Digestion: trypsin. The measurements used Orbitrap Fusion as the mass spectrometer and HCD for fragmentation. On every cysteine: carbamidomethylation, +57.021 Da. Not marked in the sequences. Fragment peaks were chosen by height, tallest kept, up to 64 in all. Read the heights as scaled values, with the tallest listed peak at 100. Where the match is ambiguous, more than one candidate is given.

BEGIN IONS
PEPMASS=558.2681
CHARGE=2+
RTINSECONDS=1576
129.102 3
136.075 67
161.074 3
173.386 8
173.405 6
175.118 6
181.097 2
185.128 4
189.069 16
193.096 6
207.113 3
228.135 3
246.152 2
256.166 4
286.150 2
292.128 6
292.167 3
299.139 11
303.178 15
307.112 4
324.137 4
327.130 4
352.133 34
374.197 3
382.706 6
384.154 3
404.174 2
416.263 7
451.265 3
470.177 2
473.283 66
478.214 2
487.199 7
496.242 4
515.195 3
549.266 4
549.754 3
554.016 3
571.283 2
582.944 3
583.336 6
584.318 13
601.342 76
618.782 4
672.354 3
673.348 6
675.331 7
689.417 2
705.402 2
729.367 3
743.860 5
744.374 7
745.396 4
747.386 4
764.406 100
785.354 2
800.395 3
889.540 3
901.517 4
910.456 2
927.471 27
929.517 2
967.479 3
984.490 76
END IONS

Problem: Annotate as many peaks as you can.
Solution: 175.118: y(1)+ +R, 303.178: y(3)+ +GA, 416.263: y(4)+ +L, 473.283: y(5)+ +G, 601.342: y(6)+ +Q, 764.406: y(7)+ +Y, 382.706: y(7)++, 927.471: y(8)+ +Y, 984.490: y(9)+ +G, 189.069: b(2)+ +MG, 352.133: b(3)+ +Y, 515.195: b(4)+ +Y, 286.150: y(3)-NH3+, 584.318: y(6)-NH3+, 747.386: y(7)-NH3+, 374.197: y(7)-NH3++, 161.074: a(2)+, 324.137: a(3)+, 487.199: a(4)+, 549.266: p-H2O++, 549.754: p-NH3++, 228.135: int(GLG), 292.128: int(YQ), 384.154: int(GYY), 136.075: immonium Y

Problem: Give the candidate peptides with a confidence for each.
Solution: MGYYQGLGAR
Probability: 99%

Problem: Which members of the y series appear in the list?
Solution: y1, y3, y4, y5, y6, y7, y8 and y9.